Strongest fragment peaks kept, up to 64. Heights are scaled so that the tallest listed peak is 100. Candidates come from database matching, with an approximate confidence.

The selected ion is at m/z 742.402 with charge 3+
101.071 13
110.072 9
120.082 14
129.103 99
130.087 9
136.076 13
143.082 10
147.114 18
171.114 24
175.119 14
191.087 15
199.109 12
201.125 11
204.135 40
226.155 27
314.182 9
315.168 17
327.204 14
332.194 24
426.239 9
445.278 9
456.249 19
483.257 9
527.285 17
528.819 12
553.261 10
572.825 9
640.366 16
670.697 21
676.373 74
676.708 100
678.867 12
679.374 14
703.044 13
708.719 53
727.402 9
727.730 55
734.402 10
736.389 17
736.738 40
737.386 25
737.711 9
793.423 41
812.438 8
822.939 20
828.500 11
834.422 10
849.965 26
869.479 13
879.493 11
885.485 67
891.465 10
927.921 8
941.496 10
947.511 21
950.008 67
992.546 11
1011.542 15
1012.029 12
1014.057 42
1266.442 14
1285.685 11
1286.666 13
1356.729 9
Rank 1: TPKEALTQANDEVNRILQGK
Chance of being right: 0.99
PTMs: none
Calculated monoisotopic mass: 2224.1812 Da
From protein: Family 1 extracellular solute-binding protein (DEACI_1562, A0A8S0W7L6)
Position in protein: 416-435
Protein's organism: Acididesulfobacillus acetoxydans
Peak annotations:
101.071	Imm-Q
129.103	y1-H2O
130.087	y1-NH3
147.114	y1
171.114	a2
199.109	b2
204.135	y2
226.155	internal PK
314.182	y3-H2O
315.168	y3-NH3
327.204	b3
332.194	y3
426.239	b8-H2O++
445.278	y4
456.249	b4
527.285	b5
528.819	y9++
640.366	b6
676.373	y18+++
676.708	y18+++ 13C
678.867	y12++
679.374	y12++ 13C
708.719	y19+++
736.738	parent-NH3+++
793.423	y14++
828.500	y7
834.422	b15++
849.965	y15++
869.479	b8
885.485	y16++
941.496	y17-NH3++
947.511	b17++
950.008	y17++
1011.542	b18++
1014.057	y18++
1285.685	y11
1356.729	y12

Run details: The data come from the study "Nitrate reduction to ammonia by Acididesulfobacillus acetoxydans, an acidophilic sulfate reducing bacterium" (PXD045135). Organism of origin: Acididesulfobacillus acetoxydans. Experimental condition: strain: DSM 29876; material: cells; medium: anoxic basal medium with glycerol and yeast extract; time: mid-exponential phase; treatment: sulfate as electron acceptor (20 mM sulfate). Digestion of the proteins employed trypsin. Spectra were recorded on Orbitrap Exploris 480 using HCD fragmentation.